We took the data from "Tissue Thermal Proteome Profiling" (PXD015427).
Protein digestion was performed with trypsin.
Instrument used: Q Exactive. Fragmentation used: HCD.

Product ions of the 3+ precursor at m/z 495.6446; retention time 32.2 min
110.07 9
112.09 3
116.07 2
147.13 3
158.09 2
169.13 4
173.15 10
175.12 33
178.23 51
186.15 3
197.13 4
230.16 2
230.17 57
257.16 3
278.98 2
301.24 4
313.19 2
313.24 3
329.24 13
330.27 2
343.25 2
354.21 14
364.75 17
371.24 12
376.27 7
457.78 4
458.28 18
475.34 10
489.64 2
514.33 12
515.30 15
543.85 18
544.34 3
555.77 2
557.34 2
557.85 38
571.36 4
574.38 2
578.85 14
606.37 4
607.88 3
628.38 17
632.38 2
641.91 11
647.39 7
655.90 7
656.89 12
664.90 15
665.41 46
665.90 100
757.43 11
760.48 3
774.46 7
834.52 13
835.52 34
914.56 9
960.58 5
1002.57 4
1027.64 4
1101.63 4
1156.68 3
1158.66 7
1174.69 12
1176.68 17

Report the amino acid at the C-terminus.
Arginine, R.

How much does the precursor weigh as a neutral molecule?
Using (m/z − 1.00728) × 3, the mass is 1483.912 Da.

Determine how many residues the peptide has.
Residue count: 9.

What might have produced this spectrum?
1. (tmt)-VELGEK(tmt)PVR (very high)

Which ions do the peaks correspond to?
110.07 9 ?
112.09 3 imm(R-17)
116.07 2 ?
147.13 3 ?
158.09 2 y1-17
169.13 4 ?
173.15 10 ?
175.12 33 y1
178.23 51 ?
186.15 3 ?
197.13 4 ?
230.16 2 ?
230.17 57 tag ion
257.16 3 y2-17
278.98 2 ?
301.24 4 a1
313.19 2 ?
313.24 3 ?
329.24 13 b1
330.27 2 ?
343.25 2 ?
354.21 14 y3-17
364.75 17 y4^2+
371.24 12 y3
376.27 7 ?
457.78 4 y6^2+
458.28 18 b2
475.34 10 ?
489.64 2 precursor-18^3+
514.33 12 y7^2+
515.30 15 ?
543.85 18 ?
544.34 3 ?
555.77 2 ?
557.34 2 ?
557.85 38 b6^2+
571.36 4 b3
574.38 2 ?
578.85 14 y8^2+
606.37 4 b7^2+
607.88 3 ?
628.38 17 b4
632.38 2 ?
641.91 11 ?
647.39 7 b8-17^2+
655.90 7 b8^2+
656.89 12 ?
664.90 15 ?
665.41 46 ?
665.90 100 ?
757.43 11 b5
760.48 3 ?
774.46 7 ?
834.52 13 ?
835.52 34 ?
914.56 9 y6
960.58 5 ?
1002.57 4 ?
1027.64 4 y7
1101.63 4 ?
1156.68 3 y8
1158.66 7 ?
1174.69 12 ?
1176.68 17 ?

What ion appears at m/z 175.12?
Peak at m/z 175.12, assigned y1: the last residue (R), charge 1+.